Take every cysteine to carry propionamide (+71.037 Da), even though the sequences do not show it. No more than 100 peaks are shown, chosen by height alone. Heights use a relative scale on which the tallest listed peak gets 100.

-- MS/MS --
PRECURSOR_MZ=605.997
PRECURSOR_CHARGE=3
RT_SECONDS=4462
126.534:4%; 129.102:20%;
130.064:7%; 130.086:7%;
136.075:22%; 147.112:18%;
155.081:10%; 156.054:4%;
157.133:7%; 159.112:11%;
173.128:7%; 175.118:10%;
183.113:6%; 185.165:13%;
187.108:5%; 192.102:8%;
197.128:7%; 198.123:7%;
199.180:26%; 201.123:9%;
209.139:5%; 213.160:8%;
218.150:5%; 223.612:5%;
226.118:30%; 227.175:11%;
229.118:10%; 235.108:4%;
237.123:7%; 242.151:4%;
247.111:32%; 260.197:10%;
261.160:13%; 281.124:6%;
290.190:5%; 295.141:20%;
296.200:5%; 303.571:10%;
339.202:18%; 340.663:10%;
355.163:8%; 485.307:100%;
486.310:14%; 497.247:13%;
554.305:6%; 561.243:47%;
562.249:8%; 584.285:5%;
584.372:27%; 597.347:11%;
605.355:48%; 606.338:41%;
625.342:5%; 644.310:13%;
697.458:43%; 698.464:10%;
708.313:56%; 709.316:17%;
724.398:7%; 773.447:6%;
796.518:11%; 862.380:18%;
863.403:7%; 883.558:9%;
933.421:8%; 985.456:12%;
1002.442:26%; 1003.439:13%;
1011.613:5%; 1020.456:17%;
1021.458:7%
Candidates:
1. RAAM(+15.99)DFPGASVIVPQLK (0.99)
Modifications: oxidation on M4 | Chemical formula: C81H134N22O23S | Backbone bonds with an ion: 12 of 16 | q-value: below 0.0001 | Protein match: Aminomethyltransferase, mitochondrial (AMT, P25285) | Taxon: Bos taurus | Precursor neutral mass: 1814.969 Da
Matched peaks:
- y1-18, 129.102
- y1-17, 130.086
- y1, 147.112
- internal PG, 155.081
- internal SV-28, 159.112
- internal VI-28, 185.165
- internal SV, 187.108
- internal VP, 197.128
- internal PQ-28, 198.123
- internal VI, 213.160
- b4(2+), 223.612
- internal PQ, 226.118
- internal QL, 242.151
- y2, 260.197
- b5(2+), 281.124
- internal PQL, 339.202
- y4, 485.307
- y4 M+1, 486.310
- b5-64, 497.247
- b5, 561.243
- b5 M+1, 562.249
- y5, 584.372
- b6-64, 644.310
- y6, 697.458
- y6 M+1, 698.464
- b6, 708.313
- b6 M+1, 709.316
- y7, 796.518
- b8, 862.380
- y8, 883.558
- b9, 933.421
- b10-18, 1002.442
- b10-18 M+1, 1003.439
- y10, 1011.613
- b10, 1020.456
- b10 M+1, 1021.458

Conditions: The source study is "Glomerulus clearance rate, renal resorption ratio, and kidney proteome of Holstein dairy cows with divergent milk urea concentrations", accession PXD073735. The sample comes from Bos taurus. Experimental condition: strain: German Holstein; material: kidney cortex and medulla; medium: total mixed ration, 15% crude protein. Protease used: trypsin. What were the spectra measured on? Q Exactive HF.